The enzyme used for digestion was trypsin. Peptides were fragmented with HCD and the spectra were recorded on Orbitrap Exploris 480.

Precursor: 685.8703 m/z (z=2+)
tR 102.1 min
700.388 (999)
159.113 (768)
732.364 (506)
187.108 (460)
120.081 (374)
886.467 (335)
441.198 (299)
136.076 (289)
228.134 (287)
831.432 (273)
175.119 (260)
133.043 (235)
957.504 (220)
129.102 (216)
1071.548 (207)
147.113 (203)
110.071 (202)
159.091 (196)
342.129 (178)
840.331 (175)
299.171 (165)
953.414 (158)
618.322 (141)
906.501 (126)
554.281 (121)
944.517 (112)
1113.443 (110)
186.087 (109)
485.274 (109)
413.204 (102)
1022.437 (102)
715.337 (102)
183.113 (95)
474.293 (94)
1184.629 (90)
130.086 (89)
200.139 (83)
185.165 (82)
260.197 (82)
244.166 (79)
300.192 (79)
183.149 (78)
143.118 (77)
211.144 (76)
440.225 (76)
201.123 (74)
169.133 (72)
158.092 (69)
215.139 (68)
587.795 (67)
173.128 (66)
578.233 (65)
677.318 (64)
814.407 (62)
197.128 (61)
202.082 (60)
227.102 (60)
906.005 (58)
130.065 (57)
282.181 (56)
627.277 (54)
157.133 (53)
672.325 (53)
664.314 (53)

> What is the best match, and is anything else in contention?
SVLNAWPEDVIK (prob. 0.99)

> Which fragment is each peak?
129.102 (y1-H2O) | 130.086 (y1-NH3) | 147.113 (y1) | 159.091 (W immonium) | 159.113 (a2) | 187.108 (b2) | 260.197 (y2) | 282.181 (b3-H2O) | 299.171 (internal LNA) | 300.192 (b3) | 342.129 (internal PED) | 441.198 (internal PEDV) | 474.293 (y4) | 485.274 (b5) | 554.281 (internal PEDVI) | 700.388 (y6) | 886.467 (y7) | 957.504 (y8) | 1071.548 (y9) | 1184.629 (y10)

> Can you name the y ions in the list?
y1, y2, y4, y6, y7, y8, y9 and y10.

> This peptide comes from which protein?
Malic enzyme (ME1, B8Y898), residues 135 to 146.